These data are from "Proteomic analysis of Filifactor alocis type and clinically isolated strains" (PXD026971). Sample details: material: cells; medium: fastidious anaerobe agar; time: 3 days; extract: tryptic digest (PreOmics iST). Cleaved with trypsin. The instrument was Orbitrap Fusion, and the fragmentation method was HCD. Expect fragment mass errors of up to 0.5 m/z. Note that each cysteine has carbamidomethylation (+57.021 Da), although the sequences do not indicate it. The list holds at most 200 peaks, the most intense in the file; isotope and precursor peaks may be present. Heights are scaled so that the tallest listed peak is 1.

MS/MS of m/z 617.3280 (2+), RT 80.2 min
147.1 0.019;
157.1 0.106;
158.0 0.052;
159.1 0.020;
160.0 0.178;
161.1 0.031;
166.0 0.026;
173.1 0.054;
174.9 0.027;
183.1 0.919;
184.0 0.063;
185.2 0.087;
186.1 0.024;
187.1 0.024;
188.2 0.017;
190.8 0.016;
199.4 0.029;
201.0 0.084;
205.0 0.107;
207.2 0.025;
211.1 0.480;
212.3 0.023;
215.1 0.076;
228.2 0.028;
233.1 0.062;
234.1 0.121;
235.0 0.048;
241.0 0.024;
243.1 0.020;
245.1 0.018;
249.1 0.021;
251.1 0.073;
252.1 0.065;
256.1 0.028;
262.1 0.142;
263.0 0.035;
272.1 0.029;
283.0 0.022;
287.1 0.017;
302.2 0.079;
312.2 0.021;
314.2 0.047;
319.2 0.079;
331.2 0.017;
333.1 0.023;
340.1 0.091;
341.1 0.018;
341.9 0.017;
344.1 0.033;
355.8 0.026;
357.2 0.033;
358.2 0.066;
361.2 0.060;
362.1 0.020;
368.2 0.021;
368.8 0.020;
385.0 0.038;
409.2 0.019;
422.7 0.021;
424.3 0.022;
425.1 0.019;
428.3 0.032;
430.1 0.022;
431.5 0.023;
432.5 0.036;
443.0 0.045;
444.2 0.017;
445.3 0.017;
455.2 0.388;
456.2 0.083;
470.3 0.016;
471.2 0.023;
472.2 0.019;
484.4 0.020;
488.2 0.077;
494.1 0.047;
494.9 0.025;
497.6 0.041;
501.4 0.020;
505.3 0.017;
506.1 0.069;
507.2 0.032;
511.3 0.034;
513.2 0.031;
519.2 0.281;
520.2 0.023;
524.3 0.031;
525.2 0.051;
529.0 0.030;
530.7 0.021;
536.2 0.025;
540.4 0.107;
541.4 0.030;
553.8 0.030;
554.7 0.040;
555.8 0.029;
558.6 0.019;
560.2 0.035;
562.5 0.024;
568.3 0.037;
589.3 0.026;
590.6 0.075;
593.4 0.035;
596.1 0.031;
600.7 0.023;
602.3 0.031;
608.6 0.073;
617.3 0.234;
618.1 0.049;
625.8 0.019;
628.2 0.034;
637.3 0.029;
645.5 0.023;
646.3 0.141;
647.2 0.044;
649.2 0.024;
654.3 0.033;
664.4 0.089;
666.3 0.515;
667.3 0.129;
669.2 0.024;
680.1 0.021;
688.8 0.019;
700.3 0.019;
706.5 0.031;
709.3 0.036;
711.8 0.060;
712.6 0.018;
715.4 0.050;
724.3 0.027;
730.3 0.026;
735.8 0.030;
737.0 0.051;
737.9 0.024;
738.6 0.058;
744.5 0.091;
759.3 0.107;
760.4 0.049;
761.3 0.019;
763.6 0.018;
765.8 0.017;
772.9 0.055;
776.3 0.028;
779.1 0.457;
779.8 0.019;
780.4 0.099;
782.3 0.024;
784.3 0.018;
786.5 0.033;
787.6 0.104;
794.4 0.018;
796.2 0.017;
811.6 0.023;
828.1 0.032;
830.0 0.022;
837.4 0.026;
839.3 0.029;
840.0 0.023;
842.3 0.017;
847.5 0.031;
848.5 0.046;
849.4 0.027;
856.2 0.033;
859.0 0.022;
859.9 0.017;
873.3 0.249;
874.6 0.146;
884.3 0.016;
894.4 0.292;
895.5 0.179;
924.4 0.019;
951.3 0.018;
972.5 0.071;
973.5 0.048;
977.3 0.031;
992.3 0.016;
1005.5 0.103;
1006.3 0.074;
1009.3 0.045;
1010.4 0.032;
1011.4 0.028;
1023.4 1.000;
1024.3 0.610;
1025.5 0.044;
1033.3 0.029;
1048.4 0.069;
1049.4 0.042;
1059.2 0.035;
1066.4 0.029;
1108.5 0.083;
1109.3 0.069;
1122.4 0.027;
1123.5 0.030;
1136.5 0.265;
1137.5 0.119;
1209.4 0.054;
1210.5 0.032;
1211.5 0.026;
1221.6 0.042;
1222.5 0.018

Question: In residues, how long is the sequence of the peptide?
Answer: 11 residues in total.

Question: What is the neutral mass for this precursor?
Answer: Mass (neutral) 1232.641 Da, computed as (m/z − 1.00728) × 2.

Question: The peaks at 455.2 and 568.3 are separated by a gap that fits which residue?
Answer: Here the gap is 113.1, a match for leucine or isoleucine (L/I) with its residue mass of 113.1.

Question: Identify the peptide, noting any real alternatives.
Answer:
1. PIEDIFSISGR, probability 99%

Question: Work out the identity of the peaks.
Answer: 157.1 y1-18, 183.1 a2, 211.1 b2, 215.1 y2-17, 319.2 y3, 340.1 b3, 455.2 b4, 456.2 b4 13C, 519.2 y5, 520.2 y5 13C, 568.3 b5, 666.3 y6, 667.3 y6 13C, 715.4 b6, 894.4 y8, 895.5 y8 13C, 1005.5 y9-18, 1023.4 y9, 1024.3 y9 13C, 1136.5 y10, 1137.5 y10 13C

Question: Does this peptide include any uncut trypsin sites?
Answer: No site was missed.

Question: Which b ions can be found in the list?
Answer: b2, b3, b4, b5 and b6.

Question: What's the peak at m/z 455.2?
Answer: m/z 455.2 is assigned as b4, that is, the first 4 residues (PIED), charge 1+.

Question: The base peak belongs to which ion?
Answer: Identity of m/z 1023.4: y9 - the last 9 residues (EDIFSISGR), charge 1+.